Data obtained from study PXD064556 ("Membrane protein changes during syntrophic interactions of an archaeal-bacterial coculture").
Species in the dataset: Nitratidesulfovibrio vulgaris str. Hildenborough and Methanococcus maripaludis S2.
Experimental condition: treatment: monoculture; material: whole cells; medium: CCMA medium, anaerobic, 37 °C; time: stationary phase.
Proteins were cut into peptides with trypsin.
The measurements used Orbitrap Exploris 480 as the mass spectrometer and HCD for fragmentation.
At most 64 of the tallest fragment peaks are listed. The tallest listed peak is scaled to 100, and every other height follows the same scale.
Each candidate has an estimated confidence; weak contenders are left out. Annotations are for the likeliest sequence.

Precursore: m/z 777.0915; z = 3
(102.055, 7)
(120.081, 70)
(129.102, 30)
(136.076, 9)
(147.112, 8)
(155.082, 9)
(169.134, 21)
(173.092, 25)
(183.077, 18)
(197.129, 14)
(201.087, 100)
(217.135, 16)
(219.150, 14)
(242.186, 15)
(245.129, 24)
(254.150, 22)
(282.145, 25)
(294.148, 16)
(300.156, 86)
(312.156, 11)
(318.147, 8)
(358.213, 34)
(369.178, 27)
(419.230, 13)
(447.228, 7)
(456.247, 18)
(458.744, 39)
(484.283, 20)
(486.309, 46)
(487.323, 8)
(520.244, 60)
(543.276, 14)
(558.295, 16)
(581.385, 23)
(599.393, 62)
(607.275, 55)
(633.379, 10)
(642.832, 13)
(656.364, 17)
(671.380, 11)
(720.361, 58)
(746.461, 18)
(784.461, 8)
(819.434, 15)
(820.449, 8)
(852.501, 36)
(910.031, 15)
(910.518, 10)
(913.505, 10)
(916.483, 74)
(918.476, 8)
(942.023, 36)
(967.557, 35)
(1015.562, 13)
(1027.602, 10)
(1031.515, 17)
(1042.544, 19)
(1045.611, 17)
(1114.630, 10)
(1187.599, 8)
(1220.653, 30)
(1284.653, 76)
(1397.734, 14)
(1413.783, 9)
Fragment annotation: 147.11 [y1 +K] | 294.15 [y2 +M[Oxidation]] | 520.24 [y4 +PE] | 607.28 [y5 +S] | 720.36 [y6 +L] | 819.43 [y7 +V] | 916.48 [y8 +P] | 458.74 [y8^2] | 1031.52 [y9 +D] | 1187.60 [y11 +GV] | 1284.65 [y12 +P] | 642.83 [y12^2] | 1397.73 [y13 +L] | 942.02 [y17^2] | 1015.56 [y18^2 +F] | 201.09 [b2 +EA] | 300.16 [b3 +V] | 447.23 [b4 +F] | 1045.61 [b9] | 1413.78 [b13] | 129.10 [y1-18] | 456.25 [y4-64] | 543.28 [y5-64] | 656.36 [y6-64] | 1220.65 [y12-64] | 183.08 [b2-18] | 282.15 [b3-18] | 1027.60 [b9-18] | 102.06 [a1] | 173.09 [a2] | 419.23 [a4] | 155.08 [int(PG)] | 169.13 [int(PV-28)] | 197.13 [int(PV)] | 217.14 [int(FP-28)] | 242.19 [int(LK)] | 245.13 [int(FP)] | 254.15 [int(PGV)] | 312.16 [int(VDP)] | 358.21 [int(PFL)] | 369.18 [int(PGVD)] | 486.31 [int(PFLK)] | 599.39 [int(PFLKL)] | 120.08 [immonium F]
Best candidate: EAVFPFLKLPGVDPVLSPEM[Oxidation]K - 0.99
Modifications: oxidation on M20
Monoisotopic mass: 2328.2439 Da
Error: +3.7 ppm
Matched intensity: 81%
Bonds covered: 14 of 20
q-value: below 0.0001
From protein: Carbamoyl phosphate synthase large chain (carB, Q6LYH8)
Residues the ladder does not order: E1-A2, P5-K8, G11-V12, P18-E19